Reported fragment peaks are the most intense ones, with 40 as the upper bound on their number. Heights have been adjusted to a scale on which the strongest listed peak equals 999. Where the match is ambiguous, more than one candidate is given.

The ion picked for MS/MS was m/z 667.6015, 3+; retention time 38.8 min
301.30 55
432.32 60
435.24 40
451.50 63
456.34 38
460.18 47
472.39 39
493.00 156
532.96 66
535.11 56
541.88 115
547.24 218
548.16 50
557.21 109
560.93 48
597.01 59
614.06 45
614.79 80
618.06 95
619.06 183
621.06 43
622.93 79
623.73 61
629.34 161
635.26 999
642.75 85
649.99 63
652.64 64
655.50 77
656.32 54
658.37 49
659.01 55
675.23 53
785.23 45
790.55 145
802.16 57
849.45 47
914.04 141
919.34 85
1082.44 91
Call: [TMT6plex]-APES[Phospho]DTGDEDQDQER
Chance of being right: 60%
Also possible: [TMT6plex]-APESDT[Phospho]GDEDQDQER [40%]
From protein: Erythrocyte membrane protein band 4.1 like 1 (Epb41l1, E9PV14)
Position in protein: 1252-1266
Measured neutral mass: 1999.783 Da
Ion assignments, assuming the first: b1 = 301.30, y3 = 432.32, b7-H3PO4++ = 435.24, y7++ = 460.18, b8-H3PO4++ = 493.00, b8++ = 541.88, y4 = 547.24, y4 M+1 = 548.16, b9-H3PO4++ = 557.21, b10-H3PO4++ = 614.79, prec-H3PO4+++ = 635.26, y5-NH3 = 658.37, y5 = 675.23, b12++ = 785.23, y6 = 790.55, b13++ = 849.45, b14++ = 914.04, y7 = 919.34, b8 = 1082.44

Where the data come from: The sample is from Mus musculus. Sample details: material: striatum; treatment: L-DOPA; extract: phosphopeptide enrichment (Fe-NTA). Proteolytic enzyme: trypsin. Spectra from Orbitrap Fusion, fragmentation method CID. Expect fragment mass errors of up to 0.5 m/z.